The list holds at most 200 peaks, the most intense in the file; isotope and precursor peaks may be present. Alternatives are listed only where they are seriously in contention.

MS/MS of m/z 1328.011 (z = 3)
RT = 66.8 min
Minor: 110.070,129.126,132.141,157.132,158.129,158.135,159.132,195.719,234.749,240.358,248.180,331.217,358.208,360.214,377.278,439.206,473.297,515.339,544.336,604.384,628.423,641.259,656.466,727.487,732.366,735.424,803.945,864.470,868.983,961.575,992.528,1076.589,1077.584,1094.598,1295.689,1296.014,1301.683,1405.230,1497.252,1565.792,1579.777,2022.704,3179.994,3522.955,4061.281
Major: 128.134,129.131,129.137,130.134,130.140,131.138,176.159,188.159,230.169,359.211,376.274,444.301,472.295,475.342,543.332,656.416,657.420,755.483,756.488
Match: [+229.1629]-EIAIVHS[+79.9663]DAEK[+229.1629]EQEEEEQK[+229.1629]QEMEVK[+229.1629]
Conf.: 0.99
Close rivals: none
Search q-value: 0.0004; Residues whose order the peaks leave open: H6-E16, E17-K19
Peak assignments:
110.07 → imm(H)
128.13 → reporter
129.13 → reporter
129.13 → reporter
129.14 → reporter
130.13 → reporter
130.14 → reporter
131.14 → reporter
132.14 → reporter 13C
230.17 → intact tag
331.22 → a1
359.21 → b1
360.21 → b1 13C
376.27 → y1
377.28 → y1 13C
444.30 → a2
472.30 → b2
473.30 → b2 13C
475.34 → y2
515.34 → a3
543.33 → b3
544.34 → b3 13C
604.38 → y3
628.42 → a4
656.42 → b4
657.42 → b4 13C
727.49 → a5
735.42 → y4
755.48 → b5
756.49 → b5 13C
803.95 → y9^2+
864.47 → y5
992.53 → y6
1076.59 → b8-98
1077.58 → b8-98 13C
1295.69 → y15-18^2+

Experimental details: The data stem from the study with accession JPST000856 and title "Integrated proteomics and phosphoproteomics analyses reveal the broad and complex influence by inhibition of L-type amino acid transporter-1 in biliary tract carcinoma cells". The sample was obtained from Homo sapiens. Recorded for this sample: strain: KKU-213; material: biliary tract cancer cells; extract: IMAC phosphopeptide enrichment. The digestion used trypsin. The measurements were made on Q Exactive.